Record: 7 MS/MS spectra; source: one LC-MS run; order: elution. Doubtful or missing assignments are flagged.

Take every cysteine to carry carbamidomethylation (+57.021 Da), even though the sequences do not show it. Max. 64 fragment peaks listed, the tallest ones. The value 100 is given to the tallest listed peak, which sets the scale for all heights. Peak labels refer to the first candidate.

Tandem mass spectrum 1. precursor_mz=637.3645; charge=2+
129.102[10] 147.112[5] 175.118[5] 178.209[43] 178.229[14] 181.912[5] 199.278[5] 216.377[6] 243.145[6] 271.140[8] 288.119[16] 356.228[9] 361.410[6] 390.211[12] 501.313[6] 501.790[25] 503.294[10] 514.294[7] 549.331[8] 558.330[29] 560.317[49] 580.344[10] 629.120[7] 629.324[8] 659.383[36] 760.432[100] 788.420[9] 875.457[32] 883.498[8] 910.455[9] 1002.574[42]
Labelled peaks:
* 175.118 = y1 +R
* 390.211 = y3 +QS
* 503.294 = y4 +L
* 560.317 = y5 +G
* 659.383 = y6 +V
* 760.432 = y7 +T
* 1002.574 = y8 +K(gg)
* 501.790 = y8^2
* 558.330 = y9^2 +I
* 514.294 = b4
* 549.331 = y9-H2O^2
* 356.228 = int. IK(gg)
Proposed peptide: SAIK(gg)TVGLQSR
P(correct): 99%
Species: Homo sapiens

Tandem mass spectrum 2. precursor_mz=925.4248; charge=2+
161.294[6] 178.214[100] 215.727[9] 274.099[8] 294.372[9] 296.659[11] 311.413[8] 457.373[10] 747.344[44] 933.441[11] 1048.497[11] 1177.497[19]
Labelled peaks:
* 747.344 = y6
* 933.441 = y8 +SV
* 1177.497 = y10 +ED
Proposed peptide: IAK(gg)DMEDSVPLDCSR
P(correct): 60%
Other contenders: other [40%]

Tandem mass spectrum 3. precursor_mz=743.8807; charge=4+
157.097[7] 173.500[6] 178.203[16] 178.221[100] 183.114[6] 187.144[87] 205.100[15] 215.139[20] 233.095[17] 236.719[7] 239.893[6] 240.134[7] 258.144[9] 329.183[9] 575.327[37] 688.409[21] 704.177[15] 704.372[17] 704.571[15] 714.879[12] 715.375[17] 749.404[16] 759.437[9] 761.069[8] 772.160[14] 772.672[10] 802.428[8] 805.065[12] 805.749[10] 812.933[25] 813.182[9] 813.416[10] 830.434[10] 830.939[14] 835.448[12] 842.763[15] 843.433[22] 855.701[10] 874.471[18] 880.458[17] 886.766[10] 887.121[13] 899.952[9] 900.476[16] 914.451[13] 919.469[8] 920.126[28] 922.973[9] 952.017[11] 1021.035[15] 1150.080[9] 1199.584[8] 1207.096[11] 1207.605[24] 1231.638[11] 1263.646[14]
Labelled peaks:
* 714.879 = y12^2
* 835.448 = y14^2 +QL
* 899.952 = y15^2 +E
* 1021.035 = y16^2 +K(gg)
* 1207.096 = y19^2 +DEQ
* 805.065 = y19^3
* 1263.646 = y20^2 +L
* 842.763 = y20^3
* 920.126 = y22^3 +TM
* 215.139 = b2 +TI
* 187.144 = a2
* 715.375 = y12^2 M+1
* 1207.605 = y19^2 M+1
Proposed peptide: TITMLDEQK(gg)EQLNRIEEGLDQINK
P(correct): 85%
Other contenders: TITMLDEQKEQLNRIEEGLDQINK(gg) [5%]
These differ only in where the modification sits.
Species: Homo sapiens

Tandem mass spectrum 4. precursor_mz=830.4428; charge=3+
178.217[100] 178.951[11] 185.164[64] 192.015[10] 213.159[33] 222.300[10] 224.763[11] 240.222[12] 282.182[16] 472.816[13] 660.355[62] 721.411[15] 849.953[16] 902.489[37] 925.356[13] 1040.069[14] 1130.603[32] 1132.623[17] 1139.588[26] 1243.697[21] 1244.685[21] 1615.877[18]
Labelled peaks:
* 660.355 = y6
* 902.489 = y7 +K(gg)
* 1130.603 = y9 +EV
* 1243.697 = y10 +L
* 213.159 = b2 +LV
* 282.182 = b3-H2O
* 185.164 = a2
Proposed peptide: LVSAGFQTAEELLEVK(gg)PSELSK
P(correct): 60%
Other contenders: other [40%]

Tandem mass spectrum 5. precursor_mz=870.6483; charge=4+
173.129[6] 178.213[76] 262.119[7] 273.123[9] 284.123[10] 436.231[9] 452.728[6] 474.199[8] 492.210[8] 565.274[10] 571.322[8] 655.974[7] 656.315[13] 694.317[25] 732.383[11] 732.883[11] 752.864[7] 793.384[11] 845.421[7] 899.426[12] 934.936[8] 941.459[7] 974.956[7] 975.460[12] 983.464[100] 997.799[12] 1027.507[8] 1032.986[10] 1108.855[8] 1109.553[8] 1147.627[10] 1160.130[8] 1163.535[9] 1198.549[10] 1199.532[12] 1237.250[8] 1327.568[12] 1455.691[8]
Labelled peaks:
* 436.231 = y3 +FNR
* 565.274 = y4 +E
* 694.317 = y5 +E
* 793.384 = y6 +V
* 1198.549 = y9 +EEF
* 1327.568 = y10 +E
* 1455.691 = y11 +K
* 899.426 = y14^2 +DIN
* 934.936 = y15^2 +A
* 983.464 = y16^2 +P
* 655.974 = y16^3
* 1032.986 = y17^2 +V
* 1163.535 = y19^2 +TC
* 492.210 = b4
* 974.956 = y16-NH3^2
* 273.123 = b2-H2O
* 474.199 = b4-H2O
* 262.119 = int. FN
* 284.123 = int. PAD
* 656.315 = y16^3 M+1
* 975.460 = y16-NH3^2 M+1
Proposed peptide: (ac)-TFNSFEGSK(gg)TCVPADINKEEEFVEEFNR
P(correct): 90%
Species: Homo sapiens

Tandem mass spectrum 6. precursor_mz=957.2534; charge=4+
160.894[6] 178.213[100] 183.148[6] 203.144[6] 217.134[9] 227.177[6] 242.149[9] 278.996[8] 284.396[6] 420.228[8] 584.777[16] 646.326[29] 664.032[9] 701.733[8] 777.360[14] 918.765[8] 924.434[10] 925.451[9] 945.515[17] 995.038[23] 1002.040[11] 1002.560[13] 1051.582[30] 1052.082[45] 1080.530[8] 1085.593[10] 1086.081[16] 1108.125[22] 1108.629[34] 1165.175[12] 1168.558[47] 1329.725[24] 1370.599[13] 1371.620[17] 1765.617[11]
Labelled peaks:
* 420.228 = y3 +ICK
* 646.326 = y5 +PE
* 777.360 = y6 +M
* 924.434 = y7 +F
* 1168.558 = y9 +PF
* 584.777 = y9^2
* 1370.599 = y11 +SD
* 945.515 = b16^2
* 995.038 = b17^2 +V
* 1051.582 = b18^2 +L
* 1108.125 = b19^2 +L
* 1329.725 = b23^2
* 227.177 = int. LL
* 242.149 = int. LQ
* 1052.082 = b18^2 M+1
* 1108.629 = b19^2 M+1
Proposed peptide: VLKNHELSGLNK(gg)EELAVLLLQSDPFFMPEICK
P(correct): 45%
Other contenders: VLK(gg)NHELSGLNKEELAVLLLQSDPFFMPEICK [40%]
These differ only in where the modification sits.
Species: Homo sapiens

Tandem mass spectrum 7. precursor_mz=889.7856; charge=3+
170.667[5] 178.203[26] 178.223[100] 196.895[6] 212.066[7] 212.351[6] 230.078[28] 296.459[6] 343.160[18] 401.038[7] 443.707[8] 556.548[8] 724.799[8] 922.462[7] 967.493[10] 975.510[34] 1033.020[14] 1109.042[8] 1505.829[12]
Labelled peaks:
* 975.510 = y15^2
* 1033.020 = y16^2 +D
* 230.078 = b2 +DN
* 343.160 = b3 +I
* 212.066 = b2-H2O
Proposed peptide: DNIFIDPGYQTFEQELNK(gg)ILR
P(correct): 60%
Other contenders: other [40%]

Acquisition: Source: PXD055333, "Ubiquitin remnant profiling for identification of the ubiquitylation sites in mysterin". The sample comes from Homo sapiens. Recorded for this sample: strain: HEK293T; material: cells; genotype: mysterin RING finger mutant (H4014N) overexpression; extract: K-ε-GG ubiquitin remnant peptide enrichment. The proteins had been digested by trypsin. The peptide ions were fragmented by HCD; the mass spectrometer was Orbitrap Fusion Lumos.